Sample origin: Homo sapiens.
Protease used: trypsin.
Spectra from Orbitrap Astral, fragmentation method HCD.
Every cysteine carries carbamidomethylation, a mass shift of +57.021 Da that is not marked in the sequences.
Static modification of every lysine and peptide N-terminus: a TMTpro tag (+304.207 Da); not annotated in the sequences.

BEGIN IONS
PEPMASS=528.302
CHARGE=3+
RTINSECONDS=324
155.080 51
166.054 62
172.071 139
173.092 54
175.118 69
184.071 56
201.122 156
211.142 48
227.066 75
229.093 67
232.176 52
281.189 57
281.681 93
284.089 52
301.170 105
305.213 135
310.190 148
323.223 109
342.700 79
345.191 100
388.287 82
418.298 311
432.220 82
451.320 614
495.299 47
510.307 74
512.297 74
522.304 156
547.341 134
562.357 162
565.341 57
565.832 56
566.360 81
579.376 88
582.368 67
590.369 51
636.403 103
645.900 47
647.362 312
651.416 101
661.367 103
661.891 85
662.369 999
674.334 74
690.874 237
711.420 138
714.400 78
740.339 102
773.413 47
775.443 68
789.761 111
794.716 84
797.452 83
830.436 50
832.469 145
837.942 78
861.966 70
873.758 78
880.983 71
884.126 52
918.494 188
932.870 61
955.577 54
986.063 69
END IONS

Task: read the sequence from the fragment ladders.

With m/z 528.302 and charge 3+, the precursor has a neutral mass of 1581.884 Da.

y fragments, read from the C-terminus, starting with one water and one proton (19.018):
y1 451.320: +432.302 = K(+304.21)
y2 579.376: +128.056 = Q
y3 636.403: +57.027 = G
What is left from the last y ion to MH+: 946.49 = a gap of unknown composition

Take a proton (1.007) as the start and read the b series from the N-terminus:
b1 418.298: +417.291 = L/I with the terminal +304.21
b2 547.341: +129.043 = E
b3 662.369: +115.028 = D
b4 775.443: +113.074 = L/I
b5 832.469: +57.026 = G

From b 832.469, y 636.403 and the neutral mass: 115.03 = D

With a calculated mass of 1581.886 Da, LEDLGDGQK is the matched peptide. Telling L from I takes more than these masses.

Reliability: confident
Identified fragments: 451.32 -> y(1) | 579.38 -> y(2) | 636.40 -> y(3) | 418.30 -> b(1) | 547.34 -> b(2) | 662.37 -> b(3) | 775.44 -> b(4) | 832.47 -> b(5) | 562.36 -> y(2)-NH3 | 281.68 -> y(2)-NH3++ | 310.19 -> y(3)-NH3++ | 522.30 -> precursor-H2O+++ | 305.21 -> whole tag